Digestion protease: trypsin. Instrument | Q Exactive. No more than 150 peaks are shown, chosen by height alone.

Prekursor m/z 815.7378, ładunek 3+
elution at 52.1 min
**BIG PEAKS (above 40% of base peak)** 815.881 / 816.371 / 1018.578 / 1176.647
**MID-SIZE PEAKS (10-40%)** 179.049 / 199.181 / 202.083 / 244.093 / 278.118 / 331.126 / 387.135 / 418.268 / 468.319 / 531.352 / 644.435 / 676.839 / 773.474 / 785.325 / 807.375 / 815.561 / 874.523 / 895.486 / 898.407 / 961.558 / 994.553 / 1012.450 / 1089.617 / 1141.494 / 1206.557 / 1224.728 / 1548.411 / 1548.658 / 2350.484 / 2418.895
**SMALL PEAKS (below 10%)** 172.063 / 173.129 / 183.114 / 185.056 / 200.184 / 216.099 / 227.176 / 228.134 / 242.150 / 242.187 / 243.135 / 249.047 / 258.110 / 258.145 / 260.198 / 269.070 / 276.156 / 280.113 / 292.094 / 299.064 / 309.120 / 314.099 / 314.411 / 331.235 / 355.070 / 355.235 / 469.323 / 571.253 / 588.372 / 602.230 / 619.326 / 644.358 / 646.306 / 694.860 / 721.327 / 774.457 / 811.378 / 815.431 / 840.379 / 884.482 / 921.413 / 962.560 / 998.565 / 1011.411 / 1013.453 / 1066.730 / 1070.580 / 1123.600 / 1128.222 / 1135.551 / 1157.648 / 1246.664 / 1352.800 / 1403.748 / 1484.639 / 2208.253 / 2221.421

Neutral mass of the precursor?
2444.192 Da; that is (m/z − 1.00728) times 3.

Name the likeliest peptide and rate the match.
{"SNEVM[+15.9949]HALNEQSAGSTQ[+0.9840]ILSAIK": "99%"}

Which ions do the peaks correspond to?
m/z 260.20: y(2)
m/z 331.24: y(3)
m/z 418.27: y(4)
m/z 531.35: y(5)
m/z 644.44: y(6)
m/z 773.47: y(7)
m/z 874.52: y(8)
m/z 961.56: y(9)
m/z 1018.58: y(10)
m/z 1089.62: y(11)
m/z 1176.65: y(12)
m/z 202.08: b(2)
m/z 331.13: b(3)
m/z 785.33: b(7)
m/z 898.41: b(8)
m/z 1012.45: b(9)
m/z 1141.49: b(10)
m/z 571.25: b(10)^2
m/z 1484.64: b(14)
m/z 242.19: y(2)-H2O
m/z 185.06: b(2)-NH3
m/z 314.10: b(3)-NH3
m/z 721.33: b(7)-CH4SO
m/z 199.18: internal IL-CO
m/z 216.10: internal QS
m/z 227.18: internal IL
m/z 228.13: internal LN
m/z 243.14: internal Q[+0.9840]I
m/z 244.09: internal NE
m/z 258.11: internal EQ
m/z 200.18: internal IL-CO 13C
m/z 962.56: y(9) 13C
m/z 1013.45: b(9) 13C